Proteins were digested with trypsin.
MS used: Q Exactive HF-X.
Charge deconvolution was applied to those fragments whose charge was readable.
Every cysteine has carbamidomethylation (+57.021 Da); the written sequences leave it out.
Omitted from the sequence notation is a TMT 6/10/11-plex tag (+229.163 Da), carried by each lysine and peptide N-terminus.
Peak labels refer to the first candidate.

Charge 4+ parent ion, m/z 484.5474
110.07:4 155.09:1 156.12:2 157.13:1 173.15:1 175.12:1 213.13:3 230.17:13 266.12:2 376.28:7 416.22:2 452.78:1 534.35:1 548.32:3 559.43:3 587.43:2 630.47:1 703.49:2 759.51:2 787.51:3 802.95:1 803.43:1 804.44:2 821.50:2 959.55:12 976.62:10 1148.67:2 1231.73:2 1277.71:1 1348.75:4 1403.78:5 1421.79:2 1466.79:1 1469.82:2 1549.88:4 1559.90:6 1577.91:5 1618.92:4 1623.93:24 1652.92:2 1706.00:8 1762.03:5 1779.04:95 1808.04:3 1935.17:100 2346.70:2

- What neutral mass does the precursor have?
  It comes to 1934.160 Da, via (m/z − 1.00728) × 4.

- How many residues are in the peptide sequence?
  Number of residues: 10.

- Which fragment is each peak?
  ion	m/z
y1	376.28
y3	548.32
y5	976.62
y7	1148.67
y8	1277.71
y9	1348.75
b1	587.43
b3	787.51
b5	959.55
b9	1559.90
a1	559.43
a2	630.47
a3	759.51
precursor	1935.17
tag ion	230.17

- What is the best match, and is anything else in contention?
  KAEGDAKGDK [99%]

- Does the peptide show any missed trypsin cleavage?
  2 left uncut: after K1 and K7.

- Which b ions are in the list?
  b1, b3, b5 and b9.

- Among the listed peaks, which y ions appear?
  y1, y3, y5, y7, y8 and y9.